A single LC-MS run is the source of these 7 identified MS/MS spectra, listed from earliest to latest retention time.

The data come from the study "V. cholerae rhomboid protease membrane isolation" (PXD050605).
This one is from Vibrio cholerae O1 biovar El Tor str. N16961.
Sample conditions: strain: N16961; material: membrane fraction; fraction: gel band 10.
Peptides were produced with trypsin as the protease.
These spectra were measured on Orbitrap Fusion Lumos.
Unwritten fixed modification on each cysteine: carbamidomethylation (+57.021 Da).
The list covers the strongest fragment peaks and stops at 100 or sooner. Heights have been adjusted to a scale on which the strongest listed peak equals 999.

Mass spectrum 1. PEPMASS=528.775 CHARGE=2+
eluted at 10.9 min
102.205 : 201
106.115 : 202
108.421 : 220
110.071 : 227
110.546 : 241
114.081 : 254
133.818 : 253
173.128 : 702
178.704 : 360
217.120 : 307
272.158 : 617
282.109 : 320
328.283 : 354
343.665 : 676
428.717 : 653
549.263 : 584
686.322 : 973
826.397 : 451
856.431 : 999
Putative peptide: TVAVHSTADR (strong)
Calculated monoisotopic mass: 1055.5360 Da
Backbone bonds with an ion: 4 of 9
Protein: Biotin carboxylase (VC_0295, Q9KV62)
Peaks accounted for: 549.263 y5, 686.322 y6, 343.665 y6(2+), 856.431 y8, 428.717 y8(2+), 272.158 b3, 173.128 a2, 110.071 immonium H

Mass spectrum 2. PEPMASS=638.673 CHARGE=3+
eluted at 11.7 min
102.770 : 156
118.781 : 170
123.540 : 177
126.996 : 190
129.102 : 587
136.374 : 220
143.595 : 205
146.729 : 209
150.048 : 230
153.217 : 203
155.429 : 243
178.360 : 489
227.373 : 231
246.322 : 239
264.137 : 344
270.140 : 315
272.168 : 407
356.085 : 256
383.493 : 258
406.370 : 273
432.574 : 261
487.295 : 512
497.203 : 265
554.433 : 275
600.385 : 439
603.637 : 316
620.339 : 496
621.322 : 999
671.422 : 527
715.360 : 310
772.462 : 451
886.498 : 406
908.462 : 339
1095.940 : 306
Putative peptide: VSTAKPSNDQNTAISKPR (strong)
Calculated monoisotopic mass: 1912.9967 Da
Backbone bonds with an ion: 6 of 17
Protein: Retropepsin-like aspartic endopeptidase domain-containing protein (VC_1162, Q9KSU4)
Peaks accounted for: 272.168 y2, 600.385 y5, 671.422 y6, 772.462 y7, 886.498 y8, 487.295 b5, 270.140 b3-H2O

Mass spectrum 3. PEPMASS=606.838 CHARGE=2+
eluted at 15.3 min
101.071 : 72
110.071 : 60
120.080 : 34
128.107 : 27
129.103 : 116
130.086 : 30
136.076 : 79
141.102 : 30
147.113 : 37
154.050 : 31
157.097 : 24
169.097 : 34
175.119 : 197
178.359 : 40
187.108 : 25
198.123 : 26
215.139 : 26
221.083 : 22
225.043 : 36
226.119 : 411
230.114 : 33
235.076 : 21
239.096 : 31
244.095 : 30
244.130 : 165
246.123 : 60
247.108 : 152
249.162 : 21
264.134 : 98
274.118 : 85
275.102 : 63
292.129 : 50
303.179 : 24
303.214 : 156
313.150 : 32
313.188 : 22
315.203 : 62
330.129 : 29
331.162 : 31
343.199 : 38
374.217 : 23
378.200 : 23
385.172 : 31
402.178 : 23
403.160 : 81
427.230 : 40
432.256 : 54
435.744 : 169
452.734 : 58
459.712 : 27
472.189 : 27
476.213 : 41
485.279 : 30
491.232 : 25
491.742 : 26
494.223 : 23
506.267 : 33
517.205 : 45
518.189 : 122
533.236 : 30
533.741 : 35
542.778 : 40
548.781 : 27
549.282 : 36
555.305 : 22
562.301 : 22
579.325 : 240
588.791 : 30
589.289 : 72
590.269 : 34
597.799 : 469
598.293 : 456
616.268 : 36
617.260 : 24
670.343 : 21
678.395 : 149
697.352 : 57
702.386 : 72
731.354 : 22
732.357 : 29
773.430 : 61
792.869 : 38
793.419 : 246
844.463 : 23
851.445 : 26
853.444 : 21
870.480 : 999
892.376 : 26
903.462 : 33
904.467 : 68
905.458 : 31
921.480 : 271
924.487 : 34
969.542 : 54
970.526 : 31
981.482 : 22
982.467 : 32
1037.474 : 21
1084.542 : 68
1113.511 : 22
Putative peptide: GSVVPANTIAQR (very strong)
Calculated monoisotopic mass: 1211.6622 Da
Backbone bonds with an ion: 7 of 11
Protein: Isocitrate lyase (VC_0736, Q9KTZ4)
Peaks accounted for: 175.119 y1, 303.179 y2, 374.217 y3, 702.386 y6, 773.430 y7, 870.480 y8, 435.744 y8(2+), 969.542 y9, 485.279 y9(2+), 244.130 b3, 343.199 b4, 853.444 y8-NH3, 427.230 y8-NH3(2+), 226.119 b3-H2O, 315.203 a4, 313.188 int. IAQ, 101.071 immonium Q
Likely co-fragmented peptide: QYQDVFEKR (2+), giving 292.129 b2, 303.214 y2, 432.256 y3, 579.325 y4, 678.395 y5, 793.419 y6, 921.480 y7, 1084.542 y8

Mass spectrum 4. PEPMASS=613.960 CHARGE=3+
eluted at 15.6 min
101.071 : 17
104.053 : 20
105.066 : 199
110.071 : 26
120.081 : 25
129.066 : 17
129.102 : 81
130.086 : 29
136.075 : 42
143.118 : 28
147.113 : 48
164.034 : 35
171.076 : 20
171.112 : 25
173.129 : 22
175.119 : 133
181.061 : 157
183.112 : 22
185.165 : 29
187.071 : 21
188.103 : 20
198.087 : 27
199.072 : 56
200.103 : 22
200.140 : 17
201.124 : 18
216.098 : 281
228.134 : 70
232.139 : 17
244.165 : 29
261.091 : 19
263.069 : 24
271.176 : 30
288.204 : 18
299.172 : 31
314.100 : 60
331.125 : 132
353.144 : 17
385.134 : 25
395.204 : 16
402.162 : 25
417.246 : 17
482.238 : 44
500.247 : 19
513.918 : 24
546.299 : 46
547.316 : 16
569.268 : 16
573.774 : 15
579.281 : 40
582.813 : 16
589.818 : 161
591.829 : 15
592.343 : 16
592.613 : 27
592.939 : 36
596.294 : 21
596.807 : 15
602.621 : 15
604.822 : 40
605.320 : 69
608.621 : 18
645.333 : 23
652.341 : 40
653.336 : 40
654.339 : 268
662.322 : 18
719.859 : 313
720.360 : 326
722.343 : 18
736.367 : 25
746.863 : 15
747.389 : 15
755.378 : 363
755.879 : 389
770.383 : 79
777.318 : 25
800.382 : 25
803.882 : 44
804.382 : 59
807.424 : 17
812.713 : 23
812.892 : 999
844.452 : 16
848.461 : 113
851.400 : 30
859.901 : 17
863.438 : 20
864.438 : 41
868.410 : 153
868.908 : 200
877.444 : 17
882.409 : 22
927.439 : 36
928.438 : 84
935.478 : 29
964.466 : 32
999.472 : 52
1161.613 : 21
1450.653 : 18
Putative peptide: SQDAMESSRPYAQTIR (very strong)
Calculated monoisotopic mass: 1838.8581 Da
Backbone bonds with an ion: 9 of 15
Protein: ATP synthase gamma chain (atpG, Q9KNH4)
Peaks accounted for: 175.119 y1, 288.204 y2, 848.461 y7, 546.299 y9(2+), 589.818 y10(2+), 654.339 y11(2+), 719.859 y12(2+), 755.378 y13(2+), 812.892 y14(2+), 216.098 b2, 331.125 b3, 402.162 b4, 271.176 y2-NH3, 1161.613 y10-NH3, 645.333 y11-H2O(2+), 746.863 y13-NH3(2+), 803.882 y14-H2O(2+), 804.382 y14-NH3(2+), 868.410 y15-NH3(2+), 198.087 b2-H2O, 199.072 b2-NH3, 314.100 b3-NH3, 385.134 b4-NH3, 188.103 a2, 187.071 int. DA, 200.103 int. AQ, 261.091 int. ME, 101.071 immonium Q, 104.053 immonium M, 136.075 immonium Y, 720.360 y12(2+) isotope, 755.879 y13(2+) isotope, 868.908 y15-NH3(2+) isotope
Likely co-fragmented peptide: GAVAGAM[+15.9949]GISYGR (2+), giving 129.066 b2, 228.134 b3, 232.139 y2, 299.172 b4, 395.204 y3, 482.238 y4, 652.341 y6, 927.439 y9

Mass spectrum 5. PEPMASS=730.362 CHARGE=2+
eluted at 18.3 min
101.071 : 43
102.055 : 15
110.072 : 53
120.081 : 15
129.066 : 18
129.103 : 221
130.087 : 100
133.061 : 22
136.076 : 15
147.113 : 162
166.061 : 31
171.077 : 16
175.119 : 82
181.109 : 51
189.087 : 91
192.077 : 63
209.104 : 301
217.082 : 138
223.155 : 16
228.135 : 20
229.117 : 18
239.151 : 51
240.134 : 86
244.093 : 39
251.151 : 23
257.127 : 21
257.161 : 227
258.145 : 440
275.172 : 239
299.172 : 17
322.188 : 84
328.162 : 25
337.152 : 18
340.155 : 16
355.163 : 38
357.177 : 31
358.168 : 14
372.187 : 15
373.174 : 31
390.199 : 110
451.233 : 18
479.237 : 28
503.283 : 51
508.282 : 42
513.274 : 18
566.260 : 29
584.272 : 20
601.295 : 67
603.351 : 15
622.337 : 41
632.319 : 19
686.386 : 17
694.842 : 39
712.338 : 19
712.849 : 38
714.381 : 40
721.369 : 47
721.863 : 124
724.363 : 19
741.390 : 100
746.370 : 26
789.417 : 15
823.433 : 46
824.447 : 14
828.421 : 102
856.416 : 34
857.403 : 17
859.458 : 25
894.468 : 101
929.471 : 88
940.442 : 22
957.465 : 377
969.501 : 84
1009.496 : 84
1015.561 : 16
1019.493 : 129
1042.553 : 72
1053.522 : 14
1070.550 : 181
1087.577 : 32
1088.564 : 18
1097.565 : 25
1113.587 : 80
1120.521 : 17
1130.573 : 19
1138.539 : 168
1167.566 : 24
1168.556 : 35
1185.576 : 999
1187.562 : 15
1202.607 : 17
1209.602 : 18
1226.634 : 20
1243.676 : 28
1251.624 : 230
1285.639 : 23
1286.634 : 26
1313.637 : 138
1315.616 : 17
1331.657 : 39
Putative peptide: AHLEDAGYVLTDR (very strong)
Calculated monoisotopic mass: 1458.7103 Da
Backbone bonds with an ion: 8 of 12
Protein: DNA (cytosine-5-)-methyltransferase (VC_A0198, Q9KMW8)
Peaks accounted for: 175.119 y1, 603.351 y5, 823.433 y7, 894.468 y8, 1009.496 y9, 1138.539 y10, 1251.624 y11, 694.842 y12(2+), 209.104 b2, 322.188 b3, 451.233 b4, 566.260 b5, 1120.521 y10-H2O, 181.109 a2, 244.093 int. DAG, 102.055 immonium E, 110.072 immonium H, 136.076 immonium Y
Likely co-fragmented peptide: SELDRLNELDQK (2+), giving 147.113 y1, 217.082 b2, 275.172 y2, 390.199 y3, 503.283 y4, 601.295 b5, 714.381 b6, 746.370 y6, 828.421 b7, 859.458 y7, 957.465 b8, 1015.561 y8, 1070.550 b9, 1185.576 b10, 1313.637 b11

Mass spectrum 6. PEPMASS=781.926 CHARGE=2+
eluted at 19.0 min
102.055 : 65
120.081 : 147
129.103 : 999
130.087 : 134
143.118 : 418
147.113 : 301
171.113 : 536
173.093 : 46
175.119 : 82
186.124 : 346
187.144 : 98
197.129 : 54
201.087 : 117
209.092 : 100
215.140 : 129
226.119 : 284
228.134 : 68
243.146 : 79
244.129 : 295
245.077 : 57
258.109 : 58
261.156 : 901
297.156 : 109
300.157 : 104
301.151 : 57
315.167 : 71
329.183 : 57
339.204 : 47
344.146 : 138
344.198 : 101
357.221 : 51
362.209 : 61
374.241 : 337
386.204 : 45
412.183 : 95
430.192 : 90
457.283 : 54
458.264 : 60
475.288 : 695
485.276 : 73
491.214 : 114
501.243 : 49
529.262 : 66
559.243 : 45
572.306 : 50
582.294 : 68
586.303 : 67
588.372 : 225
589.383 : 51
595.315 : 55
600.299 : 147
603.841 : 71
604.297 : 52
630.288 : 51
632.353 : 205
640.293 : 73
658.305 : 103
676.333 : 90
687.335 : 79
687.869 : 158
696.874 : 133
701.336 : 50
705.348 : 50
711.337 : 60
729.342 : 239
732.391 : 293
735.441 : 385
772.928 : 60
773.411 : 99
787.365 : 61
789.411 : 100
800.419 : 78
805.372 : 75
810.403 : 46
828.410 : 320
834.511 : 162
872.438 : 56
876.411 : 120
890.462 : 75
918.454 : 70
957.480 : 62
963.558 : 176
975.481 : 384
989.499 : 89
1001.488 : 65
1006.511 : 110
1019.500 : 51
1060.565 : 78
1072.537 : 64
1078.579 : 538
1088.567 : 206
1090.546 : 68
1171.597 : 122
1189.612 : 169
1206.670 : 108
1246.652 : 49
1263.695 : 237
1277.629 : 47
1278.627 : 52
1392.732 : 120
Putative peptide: VAEGKDEVFITLNK (very strong)
Calculated monoisotopic mass: 1561.8352 Da
Backbone bonds with an ion: 13 of 13
Protein: DNA-directed RNA polymerase subunit alpha (rpoA, Q9KP08)
Peaks accounted for: 147.113 y1, 261.156 y2, 374.241 y3, 475.288 y4, 588.372 y5, 735.441 y6, 834.511 y7, 963.558 y8, 1078.579 y9, 1206.670 y10, 603.841 y10(2+), 1263.695 y11, 632.353 y11(2+), 1392.732 y12, 696.874 y12(2+), 732.391 y13(2+), 171.113 b2, 300.157 b3, 485.276 b5, 600.299 b6, 729.342 b7, 828.410 b8, 975.481 b9, 1088.567 b10, 1189.612 b11, 595.315 b11(2+), 129.103 y1-H2O, 130.087 y1-NH3, 243.146 y2-H2O, 244.129 y2-NH3, 457.283 y4-H2O, 458.264 y4-NH3, 1060.565 y9-H2O, 687.869 y12-H2O(2+), 582.294 b6-H2O, 711.337 b7-H2O, 810.403 b8-H2O, 1171.597 b11-H2O, 586.303 b11-H2O(2+), 143.118 a2, 572.306 a6, 800.419 a8, 772.928 prec-H2O(2+), 773.411 prec-NH3(2+), 173.093 int. AE-CO, 186.124 int. GK, 187.144 int. IT-CO, 197.129 int. IT-H2O, 201.087 int. AE, 215.140 int. IT, 228.134 int. LN, 245.077 int. DE, 258.109 int. AEG, 297.156 int. EGK-H2O, 301.151 int. GKD, 315.167 int. EGK, 329.183 int. TLN, 344.146 int. DEV, 344.198 int. FIT-H2O, 362.209 int. FIT, 386.204 int. AEGK, 430.192 int. EGKD, 491.214 int. DEVF, 102.055 immonium E, 120.081 immonium F

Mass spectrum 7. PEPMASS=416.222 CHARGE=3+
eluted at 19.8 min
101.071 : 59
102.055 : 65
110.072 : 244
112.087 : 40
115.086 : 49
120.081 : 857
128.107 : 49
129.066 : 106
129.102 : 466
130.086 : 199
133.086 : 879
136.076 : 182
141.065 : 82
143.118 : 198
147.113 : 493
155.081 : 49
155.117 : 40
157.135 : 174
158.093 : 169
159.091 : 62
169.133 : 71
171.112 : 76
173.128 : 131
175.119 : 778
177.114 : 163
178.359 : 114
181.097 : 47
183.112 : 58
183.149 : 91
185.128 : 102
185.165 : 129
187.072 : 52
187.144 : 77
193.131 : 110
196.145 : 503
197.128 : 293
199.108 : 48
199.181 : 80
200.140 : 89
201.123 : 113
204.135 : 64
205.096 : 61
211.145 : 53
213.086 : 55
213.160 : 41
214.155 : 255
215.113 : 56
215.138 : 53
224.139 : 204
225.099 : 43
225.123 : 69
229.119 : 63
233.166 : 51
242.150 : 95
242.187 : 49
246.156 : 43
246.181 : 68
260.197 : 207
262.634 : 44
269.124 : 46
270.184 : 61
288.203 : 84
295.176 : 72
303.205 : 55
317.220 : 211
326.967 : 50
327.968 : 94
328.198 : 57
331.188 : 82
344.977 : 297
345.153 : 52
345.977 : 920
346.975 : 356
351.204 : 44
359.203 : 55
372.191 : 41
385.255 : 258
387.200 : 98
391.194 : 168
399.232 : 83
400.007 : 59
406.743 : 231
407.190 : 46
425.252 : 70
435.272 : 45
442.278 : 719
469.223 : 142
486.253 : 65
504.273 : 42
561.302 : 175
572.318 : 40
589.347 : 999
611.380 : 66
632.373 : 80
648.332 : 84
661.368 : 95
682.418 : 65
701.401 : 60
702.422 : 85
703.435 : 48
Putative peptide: KGWNLSGITDR (strong)
Calculated monoisotopic mass: 1245.6466 Da
Backbone bonds with an ion: 6 of 10
Protein: Glucose-1-phosphate adenylyltransferase 1 (glgC1, Q9KRB5)
Peaks accounted for: 175.119 y1, 391.194 y3, 504.273 y4, 561.302 y5, 648.332 y6, 486.253 b4, 372.191 b7(2+), 158.093 y1-NH3, 469.223 b4-NH3, 112.087 immonium R-NH3, 159.091 immonium W